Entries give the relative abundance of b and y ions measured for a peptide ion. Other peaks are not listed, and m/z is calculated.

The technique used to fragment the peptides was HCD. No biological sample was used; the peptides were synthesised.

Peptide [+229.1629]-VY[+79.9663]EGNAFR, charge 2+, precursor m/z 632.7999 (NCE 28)
175.119 100 "y1"
322.187 47 "y2"
329.239 33 "b1"
393.224 30 "y3"
507.267 14 "y4"
564.289 54 "y5"
572.268 7 "b2"
693.331 6 "y6"
701.311 46 "b3"
758.332 12 "b4"
872.375 23 "b5"
936.361 16 "y7"
943.412 46 "b6"
1090.481 47 "b7"

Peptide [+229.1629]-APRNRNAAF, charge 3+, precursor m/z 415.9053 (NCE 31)
166.086 100 "y1"
237.123 14 "y2"
277.684 10 "b3++"
301.207 24 "b1"
346.677 7 "y6++"
412.756 14 "b5++"
473.254 17 "y8++"
505.296 14 "b7++"
692.347 16 "y6"

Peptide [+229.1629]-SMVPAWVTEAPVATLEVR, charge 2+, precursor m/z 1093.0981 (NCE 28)
175.119 6 "y1"
274.187 10 "y2"
317.202 5 "b1"
448.243 26 "b2"
547.311 100 "b3"
688.399 2 "y6"
715.401 10 "b5"
819.946 4 "y15++"
884.520 11 "y8"
901.480 10 "b6"
955.557 11 "y9"
1000.549 9 "b7"
1185.647 11 "y11"
1230.639 6 "b9"
1284.716 7 "y12"
1301.676 7 "b10"
1470.795 5 "y13"
1638.885 39 "y15"

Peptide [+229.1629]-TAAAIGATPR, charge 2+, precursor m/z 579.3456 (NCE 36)
175.119 22 "y1"
272.172 30 "y2"
331.218 31 "b1"
343.203 2 "y7++"
373.219 3 "y3"
402.255 27 "b2"
414.240 2 "y9++"
444.257 4 "y4"
473.292 44 "b3"
501.278 16 "y5"
544.329 100 "b4"
614.362 15 "y6"
657.413 44 "b5"
685.399 20 "y7"
714.435 69 "b6"
756.436 29 "y8"
785.472 55 "b7"
827.473 42 "y9"
886.520 31 "b8"

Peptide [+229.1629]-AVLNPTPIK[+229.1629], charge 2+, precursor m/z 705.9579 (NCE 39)
301.207 95 "b1"
376.276 65 "y1"
400.276 100 "b2"
489.360 4 "y2"
513.360 51 "b3"
586.413 84 "y3"
627.403 57 "b4"
687.460 8 "y4"
724.456 4 "b5"
784.513 41 "y5"
825.503 11 "b6"
898.556 12 "y6"
1011.640 7 "y7"
1035.640 3 "b8"
1110.708 3 "y8"

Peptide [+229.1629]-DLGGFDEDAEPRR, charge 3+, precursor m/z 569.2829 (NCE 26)
175.119 14 "y1"
214.640 77 "y3++"
279.161 2 "y4++"
314.680 100 "y5++"
345.197 7 "b1"
372.193 24 "y6++"
428.273 10 "y3"
436.715 81 "y7++"
458.281 5 "b2"
494.228 3 "y8++"
515.303 5 "b3"
557.315 2 "y4"
572.324 11 "b4"
596.273 1 "y10++"
624.784 4 "y11++"
628.353 4 "y5"
681.326 11 "y12++"
719.393 10 "b5"
743.379 2 "y6"
766.365 15 "b12++"
834.419 37 "b6"
963.462 7 "b7"
1078.489 26 "b8"
1149.526 2 "b9"
1278.569 14 "b10"

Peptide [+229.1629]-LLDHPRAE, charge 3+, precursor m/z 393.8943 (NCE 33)
148.060 1 "y1"
236.629 7 "y4++"
305.159 5 "y5++"
343.254 17 "b1"
354.716 6 "b4++"
375.199 5 "y3"
456.338 13 "b2"
472.251 100 "y4"
571.365 84 "b3"
609.310 6 "y5"
708.424 2 "b4"
724.337 2 "y6"
837.421 1 "y7"

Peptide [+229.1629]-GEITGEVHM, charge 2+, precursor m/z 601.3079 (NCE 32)
287.117 43 "y2"
386.186 6 "y3"
416.234 6 "b2"
526.782 12 "b8++"
529.318 7 "b3"
630.366 8 "b4"
687.387 12 "b5"
816.430 100 "b6"
915.498 75 "b7"

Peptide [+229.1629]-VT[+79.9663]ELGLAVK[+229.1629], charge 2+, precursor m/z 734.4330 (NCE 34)
329.239 60 "b1"
330.236 3 "y4++"
376.276 100 "y1"
475.344 38 "y2"
510.253 22 "b2"
546.381 46 "y3"
639.295 19 "b3"
659.465 17 "y4"
716.487 73 "y5"
752.379 24 "b4"
809.401 7 "b5"
829.571 42 "y6"
922.485 12 "b6"
958.613 64 "y7"
993.522 11 "b7"
1092.590 8 "b8"
1139.627 3 "y8"

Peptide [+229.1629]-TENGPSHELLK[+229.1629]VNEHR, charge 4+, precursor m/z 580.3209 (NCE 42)
175.119 76 "y1"
312.178 67 "y2"
331.218 20 "b1"
460.260 54 "b2"
476.738 15 "b7++"
501.958 8 "y10+++"
506.298 16 "y6++"
541.259 32 "b8++"
555.263 12 "y4"
555.651 9 "b11+++"
562.841 30 "y7++"
574.303 47 "b3"
597.801 8 "b9++"
619.383 53 "y8++"
626.688 4 "b13+++"
631.325 100 "b4"
654.332 20 "y5"
683.904 67 "y9++"
715.388 5 "b15+++"
728.378 9 "b5"
752.433 18 "y10++"
795.949 15 "y11++"
815.410 49 "b6"
844.476 4 "y12++"

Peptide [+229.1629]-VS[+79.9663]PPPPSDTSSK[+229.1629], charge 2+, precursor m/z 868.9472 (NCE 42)
329.239 96 "b1"
376.276 90 "y1"
463.308 38 "y2"
475.753 8 "y7++"
496.237 10 "b2"
524.280 48 "y8++"
550.340 37 "y3"
572.806 14 "y9++"
621.332 8 "y10++"
651.387 100 "y4"
766.414 18 "y5"
853.446 21 "y6"
950.499 57 "y7"
1047.552 94 "y8"
1144.605 54 "y9"
1241.657 12 "y10"

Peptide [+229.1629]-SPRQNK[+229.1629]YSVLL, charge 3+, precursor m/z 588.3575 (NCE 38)
132.102 50 "y1"
245.186 100 "y2"
285.682 63 "b3++"
317.202 88 "b1"
570.356 25 "b3"
666.893 38 "b7++"
710.409 88 "b8++"
723.935 75 "y10++"
759.943 75 "b9++"
816.485 25 "b10++"

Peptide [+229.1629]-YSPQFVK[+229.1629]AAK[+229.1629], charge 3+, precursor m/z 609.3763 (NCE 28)
376.276 50 "y1"
393.234 98 "b1"
438.308 49 "y4++"
447.313 25 "y2"
480.266 91 "b2"
487.842 57 "y5++"
518.350 70 "y3"
561.376 39 "y6++"
625.405 6 "y7++"
654.889 62 "b7++"
673.932 100 "y8++"
690.408 27 "b8++"
705.377 13 "b4"
717.448 71 "y9++"
725.927 20 "b9++"
852.445 10 "b5"
875.608 11 "y4"
951.514 8 "b6"